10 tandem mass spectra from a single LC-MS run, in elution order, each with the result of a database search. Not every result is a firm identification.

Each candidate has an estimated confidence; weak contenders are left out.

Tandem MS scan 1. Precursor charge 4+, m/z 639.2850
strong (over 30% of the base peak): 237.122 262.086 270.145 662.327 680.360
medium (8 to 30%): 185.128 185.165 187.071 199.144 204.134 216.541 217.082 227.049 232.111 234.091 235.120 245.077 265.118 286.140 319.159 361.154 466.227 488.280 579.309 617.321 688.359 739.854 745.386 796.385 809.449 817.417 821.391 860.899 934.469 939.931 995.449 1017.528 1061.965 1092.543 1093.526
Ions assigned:
y3+: 319.159
y4+: 466.227
y5+: 579.309
y6+: 680.360
y7+: 817.417
y9+: 1017.528
y13++: 796.385
y14++: 860.899
y16++: 939.931
y18++: 1061.965
b2+: 262.086
b3+: 361.154
y17-H2O++: 995.449
a2+: 234.091
internal-VAD: 286.140
Rank 1: TC(+57.02)VADESAENC(+57.02)DK(+57.02)SLHTLFGDK, probability 45% / TC(+57.02)VADESAENC(+57.02)D(+57.02)KSLHTLFGDK, probability 25% / other, probability 30%
The site of the modification is ambiguous.
Measured neutral mass: 2553.111 Da

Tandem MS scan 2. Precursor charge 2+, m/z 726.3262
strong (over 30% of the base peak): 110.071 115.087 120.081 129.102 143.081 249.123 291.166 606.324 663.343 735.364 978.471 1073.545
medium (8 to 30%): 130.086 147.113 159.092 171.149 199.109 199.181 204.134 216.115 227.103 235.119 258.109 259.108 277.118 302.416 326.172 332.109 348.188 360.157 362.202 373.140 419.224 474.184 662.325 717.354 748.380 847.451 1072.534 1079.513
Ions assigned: no ion series assigned
Rank 1: no reliable match
Measured neutral mass: 1450.638 Da

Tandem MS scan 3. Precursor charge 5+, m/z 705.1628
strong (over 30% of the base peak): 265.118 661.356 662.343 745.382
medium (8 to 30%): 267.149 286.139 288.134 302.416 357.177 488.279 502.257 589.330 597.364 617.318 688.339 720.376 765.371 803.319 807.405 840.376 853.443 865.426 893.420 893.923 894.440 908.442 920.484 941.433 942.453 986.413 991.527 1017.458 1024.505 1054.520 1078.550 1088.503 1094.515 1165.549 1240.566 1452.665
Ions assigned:
y6+: 720.376
y7+: 807.405
y8+: 920.484
y9+: 991.527
y10+: 1078.550
y14++: 745.382
y2-NH3+: 267.149
Rank 1: GHGKKVADALTNAVAHVDDMP(+15.99)NALSALSDLHAHK isolated at M+2, probability 35% / GHGKKVADALTNAVAHVDDM(+15.99)PNALSALSDLHAHK isolated at M+2, probability 20% / other, probability 45%
The site of the modification is ambiguous.
Measured neutral mass: 3520.778 Da (M+2 peak)

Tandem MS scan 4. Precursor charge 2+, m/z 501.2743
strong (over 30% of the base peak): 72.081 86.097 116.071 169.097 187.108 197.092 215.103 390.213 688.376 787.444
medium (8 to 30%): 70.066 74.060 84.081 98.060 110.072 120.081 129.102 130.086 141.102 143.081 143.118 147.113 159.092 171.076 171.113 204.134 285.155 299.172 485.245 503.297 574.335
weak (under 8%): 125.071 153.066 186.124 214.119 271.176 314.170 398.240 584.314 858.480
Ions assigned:
y1+: 147.113
y2+: 204.134
y3+: 390.213
y4+: 503.297
y5+: 574.335
y6+: 688.376
y7+: 787.444
y8+: 858.480
b2+: 215.103
b3+: 314.170
y1-H2O+: 129.102
y1-NH3+: 130.086
y2-H2O+: 186.124
b2-H2O+: 197.092
a1+: 116.071
a2+: 187.108
internal-AV-CO: 143.118
internal-AV: 171.113
internal-VN: 214.119
internal-AVN: 285.155
internal-NAL: 299.172
internal-VNAL: 398.240
imm. V: 72.081
imm. T: 74.060
imm. K-NH3: 84.081
imm. L/I: 86.097
imm. W: 159.092
Rank 1: (+42.01)-TAVNALWGK, probability 90%
Formula: C46H72N12O13
Precursor error: -0.1 ppm
Measured neutral mass: 1000.534 Da

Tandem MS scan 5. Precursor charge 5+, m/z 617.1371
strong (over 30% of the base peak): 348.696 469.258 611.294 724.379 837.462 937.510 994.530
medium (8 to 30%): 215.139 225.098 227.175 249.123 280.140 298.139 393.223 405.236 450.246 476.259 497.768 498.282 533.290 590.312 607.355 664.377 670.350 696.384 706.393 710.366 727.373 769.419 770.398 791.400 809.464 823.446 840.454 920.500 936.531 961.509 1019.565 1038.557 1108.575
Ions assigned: no ion series assigned
Rank 1: none found
Measured neutral mass: 3080.649 Da

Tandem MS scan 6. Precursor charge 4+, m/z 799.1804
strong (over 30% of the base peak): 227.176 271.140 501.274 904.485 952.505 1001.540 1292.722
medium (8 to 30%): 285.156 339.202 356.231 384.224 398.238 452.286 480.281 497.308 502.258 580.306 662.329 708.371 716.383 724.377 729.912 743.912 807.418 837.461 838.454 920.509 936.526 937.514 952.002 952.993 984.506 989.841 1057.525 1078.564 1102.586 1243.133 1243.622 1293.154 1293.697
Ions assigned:
y5+: 580.306
y6+: 708.371
y8+: 904.485
y9+: 1001.540
y9++: 501.274
y10+: 1102.586
y16++: 952.993
y21++: 1243.133
y26+++: 989.841
b2+: 227.176
b4+: 398.238
b5+: 497.308
y9-NH3+: 984.506
b5-NH3+: 480.281
internal-GNV: 271.140
internal-LGN: 285.156
internal-LGNV: 384.224
Rank 1: LLGNVLVC(+57.02)VLAHH(+57.02)FGKEFTPPVQAAYQK, probability 15% / LLGNVLVC(+57.02)VLAHHFGK(+57.02)EFTPPVQAAYQK, probability 10% / LLGNVLVC(+57.02)VLAHHFGKE(+57.02)FTPPVQAAYQK, probability 5% / LLGNVLVC(+57.02)VLAH(+57.02)HFGKEFTPPVQAAYQK, probability 5% / other, probability 65%
The site of the modification is ambiguous.
Measured neutral mass: 3192.692 Da

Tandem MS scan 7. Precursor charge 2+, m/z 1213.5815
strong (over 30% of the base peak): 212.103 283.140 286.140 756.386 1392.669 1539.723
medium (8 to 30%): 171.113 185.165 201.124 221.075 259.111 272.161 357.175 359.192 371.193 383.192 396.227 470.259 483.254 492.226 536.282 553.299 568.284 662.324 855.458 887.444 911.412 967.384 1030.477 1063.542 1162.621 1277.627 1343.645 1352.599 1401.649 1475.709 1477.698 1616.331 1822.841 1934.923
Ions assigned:
y2+: 221.075
y5+: 492.226
y9+: 887.444
b2+: 171.113
b3+: 286.140
b4+: 357.175
b5+: 470.259
b8+: 756.386
b9+: 855.458
b11+: 1063.542
b12+: 1162.621
b13+: 1277.627
b14+: 1392.669
b15+: 1539.723
b18++: 911.412
b19+: 1934.923
b6-H2O+: 553.299
b15-CH4SO+: 1475.709
internal-LS: 201.124
internal-PN: 212.103
internal-ALS: 272.161
internal-PNA: 283.140
internal-SALS: 359.192
internal-ADAL: 371.193
internal-PNALS: 483.254
Rank 1: VADALTNAVAHVDDM(+15.99)PNALSALSD, probability 99%
Formula: C101H164N28O39S
Precursor error: +2.2 ppm
Measured neutral mass: 2425.148 Da

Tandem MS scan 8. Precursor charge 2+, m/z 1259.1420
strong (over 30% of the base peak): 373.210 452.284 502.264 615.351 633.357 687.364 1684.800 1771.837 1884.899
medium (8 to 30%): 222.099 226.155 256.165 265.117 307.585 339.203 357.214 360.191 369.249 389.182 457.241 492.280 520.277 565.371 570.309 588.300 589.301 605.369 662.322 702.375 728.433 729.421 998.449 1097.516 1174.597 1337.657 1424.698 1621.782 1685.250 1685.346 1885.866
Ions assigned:
y3+: 373.210
y5+: 588.300
y6+: 687.364
y11+: 1174.597
y12+: 1337.657
y13+: 1424.698
y15+: 1684.800
y16+: 1771.837
y17+: 1884.899
b2+: 265.117
b5+: 520.277
b6+: 633.357
b3-H2O+: 360.191
b5-H2O+: 502.264
b6-H2O+: 615.351
b7-H2O+: 728.433
a5+: 492.280
a6+: 605.369
internal-PK: 226.155
internal-IAA: 256.165
internal-TIAA: 357.214
internal-IAAL: 369.249
Rank 1: YTIAALLSPYSYS(+27.99)TTAVVTNPKE, probability 35% / YTIAALLSPYSYST(+27.99)TAVVTNPKE, probability 25% / YTIAALLSPYSYSTT(+27.99)AVVTNPKE, probability 25%
The site of the modification is ambiguous.
Measured neutral mass: 2516.269 Da

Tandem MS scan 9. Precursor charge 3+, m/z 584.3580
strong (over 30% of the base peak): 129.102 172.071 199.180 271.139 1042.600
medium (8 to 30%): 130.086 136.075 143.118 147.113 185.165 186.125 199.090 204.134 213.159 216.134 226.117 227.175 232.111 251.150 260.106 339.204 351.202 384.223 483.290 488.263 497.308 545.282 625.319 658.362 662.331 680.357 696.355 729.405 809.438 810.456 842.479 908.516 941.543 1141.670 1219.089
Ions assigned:
y1+: 147.113
y2+: 204.134
y3+: 351.202
y4+: 545.282
y5+: 658.362
y6+: 729.405
y7+: 842.479
y8+: 941.543
y9+: 1042.600
y10+: 1141.670
b2+: 227.175
b5+: 497.308
y1-H2O+: 129.102
y1-NH3+: 130.086
y2-H2O+: 186.125
a2+: 199.180
internal-GN: 172.071
internal-VL-CO: 185.165
internal-VL: 213.159
internal-GNV: 271.139
internal-LGNV: 384.223
Rank 1: LLGNVLVTVLAIH(+57.02)FGK, probability 75% / other, probability 25%
Measured neutral mass: 1750.052 Da

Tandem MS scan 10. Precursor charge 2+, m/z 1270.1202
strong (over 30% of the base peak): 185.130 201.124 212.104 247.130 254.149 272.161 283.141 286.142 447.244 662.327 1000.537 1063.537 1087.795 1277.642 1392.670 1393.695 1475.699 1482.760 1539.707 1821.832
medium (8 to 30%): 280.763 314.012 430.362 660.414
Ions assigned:
y2+: 247.130
y4+: 447.244
y10+: 1000.537
b3+: 286.142
b11+: 1063.537
b13+: 1277.642
b14+: 1392.670
b15+: 1539.707
b18+: 1821.832
b15-CH4SO+: 1475.699
internal-AL: 185.130
internal-LS: 201.124
internal-PN: 212.104
internal-ALS-H2O: 254.149
internal-ALS: 272.161
internal-PNA: 283.141
Rank 1: VADALTNAVAHVDDM(+15.99)PNALSALSDL, probability 90%
Formula: C107H175N29O40S
Precursor error: -0.5 ppm
Measured neutral mass: 2538.226 Da

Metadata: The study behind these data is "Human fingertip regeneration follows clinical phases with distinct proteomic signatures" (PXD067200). The sample was obtained from Homo sapiens. The peptides come from proteins digested with trypsin. Acquisition instrument: Q Exactive HF.